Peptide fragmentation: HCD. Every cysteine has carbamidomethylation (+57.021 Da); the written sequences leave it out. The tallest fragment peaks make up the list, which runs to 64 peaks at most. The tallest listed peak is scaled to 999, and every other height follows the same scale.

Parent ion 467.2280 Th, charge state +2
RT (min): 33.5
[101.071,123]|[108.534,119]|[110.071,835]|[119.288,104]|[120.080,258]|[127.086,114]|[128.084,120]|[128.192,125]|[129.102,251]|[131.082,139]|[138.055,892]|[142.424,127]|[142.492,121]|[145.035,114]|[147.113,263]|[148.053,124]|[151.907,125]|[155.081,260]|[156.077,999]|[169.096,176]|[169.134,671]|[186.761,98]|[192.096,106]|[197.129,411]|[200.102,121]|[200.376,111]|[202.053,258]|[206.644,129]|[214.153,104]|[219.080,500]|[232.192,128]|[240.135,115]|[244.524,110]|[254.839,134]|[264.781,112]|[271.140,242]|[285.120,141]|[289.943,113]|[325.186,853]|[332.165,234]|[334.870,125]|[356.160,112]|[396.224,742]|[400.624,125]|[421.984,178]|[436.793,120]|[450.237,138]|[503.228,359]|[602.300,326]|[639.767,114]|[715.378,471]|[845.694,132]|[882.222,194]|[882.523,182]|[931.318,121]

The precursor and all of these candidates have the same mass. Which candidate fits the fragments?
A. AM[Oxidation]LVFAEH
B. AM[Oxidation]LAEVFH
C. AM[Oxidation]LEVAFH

Chosen: A (AM[Oxidation]LVFAEH). The counts of b and y ions that match are 8 for A, 5 for B and 5 for C.

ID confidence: 0.99
Fragment annotation: 156.077 (y1), 110.071 (immonium H), 219.080 (b2), 715.378 (y6), 503.228 (y4), 602.300 (y5), 155.081 (b2-64), 120.080 (immonium F), 332.165 (b3), 285.120 (y2), 356.160 (y3)